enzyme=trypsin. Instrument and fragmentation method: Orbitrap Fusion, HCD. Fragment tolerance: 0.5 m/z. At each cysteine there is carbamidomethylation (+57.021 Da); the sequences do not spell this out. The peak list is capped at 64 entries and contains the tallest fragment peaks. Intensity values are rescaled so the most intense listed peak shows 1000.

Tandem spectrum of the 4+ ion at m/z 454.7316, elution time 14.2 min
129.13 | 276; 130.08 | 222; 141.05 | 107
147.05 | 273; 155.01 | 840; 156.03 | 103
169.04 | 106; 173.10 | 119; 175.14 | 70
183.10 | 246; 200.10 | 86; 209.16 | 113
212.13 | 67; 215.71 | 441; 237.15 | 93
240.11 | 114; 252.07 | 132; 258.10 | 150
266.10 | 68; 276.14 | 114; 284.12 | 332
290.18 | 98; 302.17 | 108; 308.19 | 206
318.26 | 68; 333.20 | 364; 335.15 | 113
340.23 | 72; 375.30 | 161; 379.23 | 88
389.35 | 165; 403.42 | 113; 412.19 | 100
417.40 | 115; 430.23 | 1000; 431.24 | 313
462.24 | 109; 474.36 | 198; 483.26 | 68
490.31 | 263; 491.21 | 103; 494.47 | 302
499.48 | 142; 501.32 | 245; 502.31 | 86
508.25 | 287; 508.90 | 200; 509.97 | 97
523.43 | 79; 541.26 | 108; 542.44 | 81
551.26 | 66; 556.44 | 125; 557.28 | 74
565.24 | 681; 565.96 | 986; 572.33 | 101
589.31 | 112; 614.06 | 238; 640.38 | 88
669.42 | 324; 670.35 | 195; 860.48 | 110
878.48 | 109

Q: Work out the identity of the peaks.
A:
- 147.05: y1+ +K
- 276.14: y2+ +E
- 333.20: y3+ +G
- 430.23: y4+ +P
- 215.71: y4++
- 501.32: y5+ +A
- 572.33: y6+ +A
- 669.42: y7+ +P
- 335.15: y7++
- 258.10: b3+ +EAG
- 508.25: b5+ +LH
- 129.13: y1-H2O+
- 412.19: y4-H2O+
- 483.26: y5-H2O+
- 183.10: b2-H2O+
- 240.11: b3-H2O+
- 589.31: b6-H2O+
- 878.48: b9-H2O+
- 565.24: b11-H2O++
- 173.10: a2+
- 431.24: y4+ 13C
- 502.31: y5+ 13C

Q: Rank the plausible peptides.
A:
#1 EAGLHVTTSHNPAAPGEK [almost certain, 99%]

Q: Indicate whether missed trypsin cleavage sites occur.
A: Zero.